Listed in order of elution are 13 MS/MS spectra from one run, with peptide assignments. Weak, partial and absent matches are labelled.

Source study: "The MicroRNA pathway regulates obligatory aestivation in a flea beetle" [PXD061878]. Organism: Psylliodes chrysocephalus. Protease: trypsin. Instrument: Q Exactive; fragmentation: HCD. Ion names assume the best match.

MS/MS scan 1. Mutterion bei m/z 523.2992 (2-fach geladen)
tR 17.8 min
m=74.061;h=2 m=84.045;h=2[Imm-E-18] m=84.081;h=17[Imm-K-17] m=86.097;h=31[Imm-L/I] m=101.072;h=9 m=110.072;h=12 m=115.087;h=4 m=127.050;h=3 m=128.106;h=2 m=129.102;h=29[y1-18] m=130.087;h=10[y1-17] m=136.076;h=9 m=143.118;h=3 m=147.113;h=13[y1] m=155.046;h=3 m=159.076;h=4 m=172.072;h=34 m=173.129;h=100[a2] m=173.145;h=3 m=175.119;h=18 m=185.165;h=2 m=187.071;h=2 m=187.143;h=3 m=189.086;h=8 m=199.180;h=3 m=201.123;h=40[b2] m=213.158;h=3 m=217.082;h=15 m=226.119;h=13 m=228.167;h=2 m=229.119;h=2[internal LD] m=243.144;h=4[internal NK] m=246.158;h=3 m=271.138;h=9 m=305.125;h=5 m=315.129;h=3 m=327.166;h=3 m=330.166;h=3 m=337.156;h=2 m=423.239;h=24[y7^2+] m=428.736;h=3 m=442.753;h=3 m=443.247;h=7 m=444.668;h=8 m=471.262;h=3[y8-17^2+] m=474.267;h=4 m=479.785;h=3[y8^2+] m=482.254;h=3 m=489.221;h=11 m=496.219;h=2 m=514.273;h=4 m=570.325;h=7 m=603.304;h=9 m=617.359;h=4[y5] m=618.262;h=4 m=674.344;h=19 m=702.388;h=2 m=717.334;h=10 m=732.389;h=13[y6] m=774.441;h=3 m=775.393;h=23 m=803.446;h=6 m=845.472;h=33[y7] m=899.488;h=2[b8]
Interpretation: SILDNKVEK [favoured]

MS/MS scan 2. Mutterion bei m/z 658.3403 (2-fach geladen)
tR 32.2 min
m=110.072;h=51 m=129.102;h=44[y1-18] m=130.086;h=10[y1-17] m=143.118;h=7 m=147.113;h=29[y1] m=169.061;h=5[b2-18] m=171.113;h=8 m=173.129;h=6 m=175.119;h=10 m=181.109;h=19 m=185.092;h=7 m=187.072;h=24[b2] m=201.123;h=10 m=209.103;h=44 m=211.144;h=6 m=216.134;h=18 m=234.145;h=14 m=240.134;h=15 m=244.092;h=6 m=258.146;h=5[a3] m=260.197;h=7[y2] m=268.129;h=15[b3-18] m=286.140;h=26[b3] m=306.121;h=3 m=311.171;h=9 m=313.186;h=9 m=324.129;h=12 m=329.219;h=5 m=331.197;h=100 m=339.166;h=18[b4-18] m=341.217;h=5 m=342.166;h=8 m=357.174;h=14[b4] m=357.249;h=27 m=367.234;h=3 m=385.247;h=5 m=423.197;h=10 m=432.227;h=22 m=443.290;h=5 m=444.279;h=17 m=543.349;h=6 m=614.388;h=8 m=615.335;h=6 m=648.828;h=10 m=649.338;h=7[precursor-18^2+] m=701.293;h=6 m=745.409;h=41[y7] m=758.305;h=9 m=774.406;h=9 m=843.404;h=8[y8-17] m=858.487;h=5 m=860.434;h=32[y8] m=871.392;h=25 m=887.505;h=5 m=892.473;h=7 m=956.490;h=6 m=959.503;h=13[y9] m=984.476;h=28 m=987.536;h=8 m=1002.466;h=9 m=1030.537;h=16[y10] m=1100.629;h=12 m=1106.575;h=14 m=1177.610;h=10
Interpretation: EGVAVDPTESALK [secure]
Probably co-isolated: HADVYDGLLPSK, 2+, precursor 657.84. Ions: b2 209.103, y2 234.145, b3 324.129, y3 331.197, b4 423.197, y4 444.279, y6 614.388, b6 701.293, b7 758.305, b8 871.392, y8 892.473, b9 984.476, y10 1106.575, y11 1177.610

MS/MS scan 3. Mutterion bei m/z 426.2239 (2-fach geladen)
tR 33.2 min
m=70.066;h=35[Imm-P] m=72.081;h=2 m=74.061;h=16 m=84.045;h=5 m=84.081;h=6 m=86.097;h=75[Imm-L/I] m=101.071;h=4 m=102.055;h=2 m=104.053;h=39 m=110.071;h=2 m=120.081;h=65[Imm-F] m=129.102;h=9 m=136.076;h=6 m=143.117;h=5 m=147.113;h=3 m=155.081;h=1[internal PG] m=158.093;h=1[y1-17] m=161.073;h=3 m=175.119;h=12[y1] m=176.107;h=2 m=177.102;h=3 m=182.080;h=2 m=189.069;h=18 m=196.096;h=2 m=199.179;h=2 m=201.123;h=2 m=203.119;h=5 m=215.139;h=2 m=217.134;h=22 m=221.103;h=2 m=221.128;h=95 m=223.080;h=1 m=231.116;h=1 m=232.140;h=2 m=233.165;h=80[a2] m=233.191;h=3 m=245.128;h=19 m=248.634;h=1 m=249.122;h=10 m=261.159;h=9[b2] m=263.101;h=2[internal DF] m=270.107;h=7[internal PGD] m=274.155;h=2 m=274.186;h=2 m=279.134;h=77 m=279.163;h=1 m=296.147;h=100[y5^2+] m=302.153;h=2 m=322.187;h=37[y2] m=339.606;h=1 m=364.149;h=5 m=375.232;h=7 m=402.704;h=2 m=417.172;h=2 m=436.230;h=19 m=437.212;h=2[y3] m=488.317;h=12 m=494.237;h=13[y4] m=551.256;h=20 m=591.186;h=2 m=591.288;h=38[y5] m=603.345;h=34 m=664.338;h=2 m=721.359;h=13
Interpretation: FIPGDFR [favoured]

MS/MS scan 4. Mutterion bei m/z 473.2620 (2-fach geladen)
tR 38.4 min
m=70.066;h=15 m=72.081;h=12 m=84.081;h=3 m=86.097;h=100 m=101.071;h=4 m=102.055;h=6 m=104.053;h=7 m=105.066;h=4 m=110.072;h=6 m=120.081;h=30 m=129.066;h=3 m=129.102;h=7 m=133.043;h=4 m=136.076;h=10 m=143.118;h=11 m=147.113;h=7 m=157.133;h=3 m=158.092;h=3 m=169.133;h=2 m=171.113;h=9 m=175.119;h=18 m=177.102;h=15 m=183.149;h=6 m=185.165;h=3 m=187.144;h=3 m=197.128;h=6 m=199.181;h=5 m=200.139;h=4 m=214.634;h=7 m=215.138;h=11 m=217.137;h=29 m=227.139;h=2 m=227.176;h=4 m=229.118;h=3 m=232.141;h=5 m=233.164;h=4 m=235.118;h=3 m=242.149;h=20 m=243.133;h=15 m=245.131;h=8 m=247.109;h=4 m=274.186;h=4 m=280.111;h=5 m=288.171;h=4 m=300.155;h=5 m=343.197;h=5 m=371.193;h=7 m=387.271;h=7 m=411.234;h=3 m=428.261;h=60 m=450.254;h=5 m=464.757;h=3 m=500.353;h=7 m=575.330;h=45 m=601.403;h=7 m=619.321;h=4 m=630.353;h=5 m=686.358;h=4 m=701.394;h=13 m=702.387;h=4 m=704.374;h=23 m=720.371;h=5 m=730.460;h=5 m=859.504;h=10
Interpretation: no reliable match

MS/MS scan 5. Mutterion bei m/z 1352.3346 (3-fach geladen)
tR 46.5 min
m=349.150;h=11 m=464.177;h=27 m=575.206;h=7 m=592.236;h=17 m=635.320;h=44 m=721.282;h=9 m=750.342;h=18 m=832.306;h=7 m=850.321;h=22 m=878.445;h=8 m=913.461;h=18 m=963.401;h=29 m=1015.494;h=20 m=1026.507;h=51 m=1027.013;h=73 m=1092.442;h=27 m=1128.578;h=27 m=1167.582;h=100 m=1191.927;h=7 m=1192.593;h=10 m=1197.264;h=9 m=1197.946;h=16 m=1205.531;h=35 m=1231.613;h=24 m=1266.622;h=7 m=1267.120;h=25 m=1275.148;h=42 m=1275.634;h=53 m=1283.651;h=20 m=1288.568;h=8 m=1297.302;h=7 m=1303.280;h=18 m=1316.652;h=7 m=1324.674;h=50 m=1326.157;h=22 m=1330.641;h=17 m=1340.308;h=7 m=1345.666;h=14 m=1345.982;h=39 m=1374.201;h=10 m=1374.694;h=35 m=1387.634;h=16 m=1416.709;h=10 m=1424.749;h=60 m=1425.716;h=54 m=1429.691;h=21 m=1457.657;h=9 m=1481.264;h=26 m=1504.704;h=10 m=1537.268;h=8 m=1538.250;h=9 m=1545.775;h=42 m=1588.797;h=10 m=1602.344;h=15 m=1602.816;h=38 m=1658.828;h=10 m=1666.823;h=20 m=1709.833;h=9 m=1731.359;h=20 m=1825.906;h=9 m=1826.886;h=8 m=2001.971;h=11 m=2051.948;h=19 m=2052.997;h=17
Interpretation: none found

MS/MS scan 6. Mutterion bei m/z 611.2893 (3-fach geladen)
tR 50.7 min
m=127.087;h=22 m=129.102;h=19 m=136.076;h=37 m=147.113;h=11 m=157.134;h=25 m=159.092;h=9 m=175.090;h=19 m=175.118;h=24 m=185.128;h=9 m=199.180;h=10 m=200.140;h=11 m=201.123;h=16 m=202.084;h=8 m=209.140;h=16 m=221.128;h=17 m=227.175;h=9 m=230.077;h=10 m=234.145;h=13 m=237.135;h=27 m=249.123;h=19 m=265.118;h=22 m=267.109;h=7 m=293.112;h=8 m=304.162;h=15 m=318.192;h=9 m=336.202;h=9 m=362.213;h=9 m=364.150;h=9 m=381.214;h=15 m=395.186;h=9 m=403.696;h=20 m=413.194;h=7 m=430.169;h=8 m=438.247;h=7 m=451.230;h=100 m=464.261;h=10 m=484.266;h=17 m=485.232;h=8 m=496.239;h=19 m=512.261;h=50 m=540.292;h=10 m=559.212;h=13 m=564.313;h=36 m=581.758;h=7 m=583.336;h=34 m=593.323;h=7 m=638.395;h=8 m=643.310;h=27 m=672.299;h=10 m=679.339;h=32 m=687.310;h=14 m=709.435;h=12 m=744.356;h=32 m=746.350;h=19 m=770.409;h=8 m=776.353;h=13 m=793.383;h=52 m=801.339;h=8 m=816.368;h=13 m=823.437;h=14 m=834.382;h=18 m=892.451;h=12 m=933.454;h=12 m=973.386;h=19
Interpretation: none found

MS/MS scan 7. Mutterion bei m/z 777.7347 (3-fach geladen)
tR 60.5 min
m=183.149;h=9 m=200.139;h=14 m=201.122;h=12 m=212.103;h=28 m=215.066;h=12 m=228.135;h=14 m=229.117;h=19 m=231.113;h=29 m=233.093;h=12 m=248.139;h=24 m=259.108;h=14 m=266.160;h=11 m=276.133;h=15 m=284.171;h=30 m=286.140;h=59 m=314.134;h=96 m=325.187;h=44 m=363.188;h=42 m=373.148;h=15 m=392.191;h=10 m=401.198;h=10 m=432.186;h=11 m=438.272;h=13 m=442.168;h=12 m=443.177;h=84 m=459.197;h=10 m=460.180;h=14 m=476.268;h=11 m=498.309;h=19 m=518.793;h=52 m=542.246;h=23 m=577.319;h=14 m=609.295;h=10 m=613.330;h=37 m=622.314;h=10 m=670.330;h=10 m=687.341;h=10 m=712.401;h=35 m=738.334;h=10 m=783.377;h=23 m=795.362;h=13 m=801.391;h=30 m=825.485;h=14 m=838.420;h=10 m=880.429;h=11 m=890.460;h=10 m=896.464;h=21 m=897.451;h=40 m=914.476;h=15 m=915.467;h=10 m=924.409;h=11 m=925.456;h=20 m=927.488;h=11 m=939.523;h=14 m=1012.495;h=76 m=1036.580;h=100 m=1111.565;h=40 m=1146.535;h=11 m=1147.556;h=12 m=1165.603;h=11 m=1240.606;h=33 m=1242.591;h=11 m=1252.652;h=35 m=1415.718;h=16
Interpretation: no reliable match

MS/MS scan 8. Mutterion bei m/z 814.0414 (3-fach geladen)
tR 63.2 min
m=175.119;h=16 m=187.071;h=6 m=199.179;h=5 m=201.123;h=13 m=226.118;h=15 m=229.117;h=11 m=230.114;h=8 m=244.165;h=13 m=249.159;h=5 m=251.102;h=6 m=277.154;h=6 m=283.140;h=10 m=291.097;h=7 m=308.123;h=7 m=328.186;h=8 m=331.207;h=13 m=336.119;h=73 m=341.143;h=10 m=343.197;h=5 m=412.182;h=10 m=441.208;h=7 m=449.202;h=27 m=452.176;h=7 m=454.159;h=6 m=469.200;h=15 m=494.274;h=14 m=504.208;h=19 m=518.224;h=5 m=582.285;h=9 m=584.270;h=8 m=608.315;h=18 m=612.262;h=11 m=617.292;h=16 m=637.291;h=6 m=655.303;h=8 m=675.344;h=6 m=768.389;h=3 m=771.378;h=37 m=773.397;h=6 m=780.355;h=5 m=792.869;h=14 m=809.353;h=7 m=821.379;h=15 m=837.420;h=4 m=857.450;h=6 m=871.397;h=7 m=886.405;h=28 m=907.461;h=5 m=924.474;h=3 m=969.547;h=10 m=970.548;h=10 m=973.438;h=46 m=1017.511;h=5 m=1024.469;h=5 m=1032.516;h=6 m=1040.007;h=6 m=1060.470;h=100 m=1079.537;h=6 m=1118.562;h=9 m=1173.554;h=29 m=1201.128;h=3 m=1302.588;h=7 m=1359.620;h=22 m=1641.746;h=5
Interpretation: not identified

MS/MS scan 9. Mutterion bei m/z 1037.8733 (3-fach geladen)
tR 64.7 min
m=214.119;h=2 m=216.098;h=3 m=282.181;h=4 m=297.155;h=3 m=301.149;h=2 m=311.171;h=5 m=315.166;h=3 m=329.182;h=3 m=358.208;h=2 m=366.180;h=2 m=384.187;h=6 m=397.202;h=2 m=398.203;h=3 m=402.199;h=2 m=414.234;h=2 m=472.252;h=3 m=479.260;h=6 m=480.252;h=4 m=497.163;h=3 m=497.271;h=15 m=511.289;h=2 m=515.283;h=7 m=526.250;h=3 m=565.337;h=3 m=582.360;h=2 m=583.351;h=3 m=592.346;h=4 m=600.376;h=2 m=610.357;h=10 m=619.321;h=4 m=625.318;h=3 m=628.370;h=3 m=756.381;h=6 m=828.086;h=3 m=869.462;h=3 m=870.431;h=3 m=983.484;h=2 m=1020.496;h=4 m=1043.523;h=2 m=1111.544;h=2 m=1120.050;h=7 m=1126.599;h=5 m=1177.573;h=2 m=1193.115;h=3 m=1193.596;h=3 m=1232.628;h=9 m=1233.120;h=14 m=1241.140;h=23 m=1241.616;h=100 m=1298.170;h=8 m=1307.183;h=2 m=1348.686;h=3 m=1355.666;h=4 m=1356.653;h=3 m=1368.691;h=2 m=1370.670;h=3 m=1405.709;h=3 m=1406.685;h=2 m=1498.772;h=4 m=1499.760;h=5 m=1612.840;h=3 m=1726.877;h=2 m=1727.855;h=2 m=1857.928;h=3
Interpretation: unassigned

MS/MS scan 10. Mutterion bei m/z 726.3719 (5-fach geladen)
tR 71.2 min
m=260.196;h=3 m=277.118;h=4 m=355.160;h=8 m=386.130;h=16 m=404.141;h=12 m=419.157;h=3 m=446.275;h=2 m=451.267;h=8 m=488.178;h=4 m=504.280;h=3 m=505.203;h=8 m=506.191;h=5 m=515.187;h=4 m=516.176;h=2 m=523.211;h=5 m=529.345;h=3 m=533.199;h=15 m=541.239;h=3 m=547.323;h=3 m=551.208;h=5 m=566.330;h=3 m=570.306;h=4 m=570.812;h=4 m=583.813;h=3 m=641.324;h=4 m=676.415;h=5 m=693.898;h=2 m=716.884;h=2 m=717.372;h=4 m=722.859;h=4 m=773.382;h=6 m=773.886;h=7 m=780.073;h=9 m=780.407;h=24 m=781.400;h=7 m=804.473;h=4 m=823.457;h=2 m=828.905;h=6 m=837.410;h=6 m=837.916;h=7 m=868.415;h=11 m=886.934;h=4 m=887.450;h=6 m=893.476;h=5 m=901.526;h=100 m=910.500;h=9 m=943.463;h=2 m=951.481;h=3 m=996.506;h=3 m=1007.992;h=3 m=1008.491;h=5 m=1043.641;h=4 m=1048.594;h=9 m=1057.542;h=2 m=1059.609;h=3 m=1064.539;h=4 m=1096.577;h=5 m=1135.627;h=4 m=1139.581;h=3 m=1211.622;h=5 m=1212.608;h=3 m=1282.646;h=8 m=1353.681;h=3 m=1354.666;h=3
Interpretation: unassigned

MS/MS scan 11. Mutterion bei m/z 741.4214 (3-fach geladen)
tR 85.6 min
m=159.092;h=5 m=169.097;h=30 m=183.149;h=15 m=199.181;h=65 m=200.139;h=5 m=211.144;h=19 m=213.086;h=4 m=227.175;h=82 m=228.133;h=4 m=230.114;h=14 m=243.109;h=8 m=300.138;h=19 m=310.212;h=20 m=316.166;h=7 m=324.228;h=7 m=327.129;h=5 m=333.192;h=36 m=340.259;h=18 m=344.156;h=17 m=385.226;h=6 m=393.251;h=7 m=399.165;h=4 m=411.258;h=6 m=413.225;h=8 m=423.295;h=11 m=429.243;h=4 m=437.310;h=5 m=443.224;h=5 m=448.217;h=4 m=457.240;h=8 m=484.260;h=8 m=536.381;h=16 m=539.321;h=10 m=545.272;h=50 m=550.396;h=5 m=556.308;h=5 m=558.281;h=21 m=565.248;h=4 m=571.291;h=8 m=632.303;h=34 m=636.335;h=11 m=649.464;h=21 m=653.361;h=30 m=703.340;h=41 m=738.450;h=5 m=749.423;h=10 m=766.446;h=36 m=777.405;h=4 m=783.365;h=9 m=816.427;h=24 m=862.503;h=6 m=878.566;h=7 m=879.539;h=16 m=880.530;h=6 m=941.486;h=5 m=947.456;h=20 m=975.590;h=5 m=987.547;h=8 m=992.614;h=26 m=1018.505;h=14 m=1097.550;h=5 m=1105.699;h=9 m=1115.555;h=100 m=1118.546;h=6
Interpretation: unknown
Several fragments fit a peptide of similar m/z: IILPLVTQNIPAMLASPDWK, 3+, precursor 740.75. Ions: b2 227.175, y2 333.192, b3 340.259, b4 437.310, y3 448.217, y4 545.272, b5 550.396, y5 632.303, b6 649.464, y6 703.340, y7 816.427, b8 878.566, b9 992.614, y9 1018.505, b10 1105.699, y10 1115.555

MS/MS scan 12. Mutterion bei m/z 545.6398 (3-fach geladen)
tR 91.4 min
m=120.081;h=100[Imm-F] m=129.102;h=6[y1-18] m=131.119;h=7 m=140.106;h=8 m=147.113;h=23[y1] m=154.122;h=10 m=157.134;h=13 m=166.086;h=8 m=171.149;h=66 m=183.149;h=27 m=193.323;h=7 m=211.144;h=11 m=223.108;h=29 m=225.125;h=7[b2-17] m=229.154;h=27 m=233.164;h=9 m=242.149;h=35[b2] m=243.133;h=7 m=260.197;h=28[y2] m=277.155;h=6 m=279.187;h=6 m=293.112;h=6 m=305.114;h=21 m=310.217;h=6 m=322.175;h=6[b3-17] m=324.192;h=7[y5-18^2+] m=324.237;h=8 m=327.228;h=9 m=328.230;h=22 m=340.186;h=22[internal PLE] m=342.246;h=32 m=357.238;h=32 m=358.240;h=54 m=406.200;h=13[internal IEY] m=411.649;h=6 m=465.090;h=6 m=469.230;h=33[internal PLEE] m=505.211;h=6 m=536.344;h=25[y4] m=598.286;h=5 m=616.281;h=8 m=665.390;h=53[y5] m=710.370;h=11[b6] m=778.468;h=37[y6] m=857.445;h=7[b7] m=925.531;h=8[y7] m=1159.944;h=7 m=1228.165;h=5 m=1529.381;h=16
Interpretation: IQPLEEFIEYILK [secure]

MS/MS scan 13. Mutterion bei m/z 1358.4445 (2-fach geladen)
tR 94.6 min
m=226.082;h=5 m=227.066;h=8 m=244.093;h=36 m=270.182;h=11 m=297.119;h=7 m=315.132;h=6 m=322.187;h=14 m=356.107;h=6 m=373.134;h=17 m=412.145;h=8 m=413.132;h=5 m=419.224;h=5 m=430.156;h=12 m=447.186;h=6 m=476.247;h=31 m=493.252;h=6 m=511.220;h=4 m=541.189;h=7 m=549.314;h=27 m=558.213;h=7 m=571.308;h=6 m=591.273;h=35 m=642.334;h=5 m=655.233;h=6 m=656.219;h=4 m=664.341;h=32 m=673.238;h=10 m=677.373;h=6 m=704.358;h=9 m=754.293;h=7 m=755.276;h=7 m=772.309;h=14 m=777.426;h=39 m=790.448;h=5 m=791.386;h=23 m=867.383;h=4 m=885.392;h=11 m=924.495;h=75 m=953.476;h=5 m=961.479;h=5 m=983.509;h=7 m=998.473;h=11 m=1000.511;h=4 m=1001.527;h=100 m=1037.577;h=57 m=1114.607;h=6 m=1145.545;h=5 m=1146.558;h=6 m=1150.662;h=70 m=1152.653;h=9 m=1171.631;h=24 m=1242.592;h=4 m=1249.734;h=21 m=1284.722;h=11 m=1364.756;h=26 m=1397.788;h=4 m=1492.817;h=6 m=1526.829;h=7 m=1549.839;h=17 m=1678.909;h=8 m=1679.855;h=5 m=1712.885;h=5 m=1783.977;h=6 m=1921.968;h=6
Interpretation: no confident match